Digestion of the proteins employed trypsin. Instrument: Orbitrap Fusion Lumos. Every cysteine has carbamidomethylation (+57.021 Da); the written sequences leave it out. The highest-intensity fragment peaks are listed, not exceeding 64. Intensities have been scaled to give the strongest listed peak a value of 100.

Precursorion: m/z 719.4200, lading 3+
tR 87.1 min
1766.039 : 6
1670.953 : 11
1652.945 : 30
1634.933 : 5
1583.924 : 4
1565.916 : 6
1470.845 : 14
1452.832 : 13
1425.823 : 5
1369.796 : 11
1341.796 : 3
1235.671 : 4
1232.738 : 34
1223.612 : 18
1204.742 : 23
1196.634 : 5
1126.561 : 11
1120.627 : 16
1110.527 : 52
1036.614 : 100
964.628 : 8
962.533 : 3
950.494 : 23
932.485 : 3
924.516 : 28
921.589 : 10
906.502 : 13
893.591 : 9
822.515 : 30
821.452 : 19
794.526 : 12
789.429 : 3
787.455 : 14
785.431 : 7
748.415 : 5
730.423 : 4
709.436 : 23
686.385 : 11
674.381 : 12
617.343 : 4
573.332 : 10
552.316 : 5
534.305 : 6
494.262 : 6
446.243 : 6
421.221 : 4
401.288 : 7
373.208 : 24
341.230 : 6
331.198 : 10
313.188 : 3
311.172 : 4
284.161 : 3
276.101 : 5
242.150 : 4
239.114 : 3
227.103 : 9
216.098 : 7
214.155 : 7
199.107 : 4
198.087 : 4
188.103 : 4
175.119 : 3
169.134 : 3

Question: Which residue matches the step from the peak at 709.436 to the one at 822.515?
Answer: The two peaks differ by 113.079; this matches leucine or isoleucine (L/I), residue mass 113.084.

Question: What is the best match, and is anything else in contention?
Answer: ALRPTLGLVDPVHTLSLPEK - 99%

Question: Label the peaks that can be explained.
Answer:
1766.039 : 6 b(17)-H2O+
1670.953 : 11 b(16)+
1652.945 : 30 b(16)-H2O+
1634.933 : 5 none
1583.924 : 4 b(15)+
1565.916 : 6 b(15)-H2O+
1470.845 : 14 b(14)+
1452.832 : 13 b(14)-H2O+
1425.823 : 5 none
1369.796 : 11 b(13)+
1341.796 : 3 a(13)+
1235.671 : 4 y(11)+
1232.738 : 34 b(12)+
1223.612 : 18 none
1204.742 : 23 a(12)+
1196.634 : 5 none
1126.561 : 11 none
1120.627 : 16 y(10)+
1110.527 : 52 none
1036.614 : 100 b(10)+
964.628 : 8 none
962.533 : 3 none
950.494 : 23 none
932.485 : 3 none
924.516 : 28 y(8)+
921.589 : 10 b(9)+
906.502 : 13 y(8)-H2O+
893.591 : 9 a(9)+
822.515 : 30 b(8)+
821.452 : 19 none
794.526 : 12 a(8)+
789.429 : 3 none
787.455 : 14 y(7)+
785.431 : 7 none
748.415 : 5 none
730.423 : 4 none
709.436 : 23 b(7)+
686.385 : 11 none
674.381 : 12 none
617.343 : 4 none
573.332 : 10 none
552.316 : 5 none
534.305 : 6 none
494.262 : 6 none
446.243 : 6 none
421.221 : 4 none
401.288 : 7 none
373.208 : 24 y(3)+
341.230 : 6 b(3)+
331.198 : 10 none
313.188 : 3 none
311.172 : 4 none
284.161 : 3 none
276.101 : 5 none
242.150 : 4 none
239.114 : 3 internal HT
227.103 : 9 internal PE
216.098 : 7 none
214.155 : 7 none
199.107 : 4 internal PT
198.087 : 4 none
188.103 : 4 none
175.119 : 3 none
169.134 : 3 none
Another precursor seems to contribute: NTLCEFTGDILR/2 at m/z 719.85, with y(1)+ 175.119, b(2)+ 216.098, y(3)+ 401.288, y(5)+ 573.332, y(6)+ 674.381, y(7)+ 821.452, y(8)+ 950.494, y(9)+ 1110.527, y(10)+ 1223.612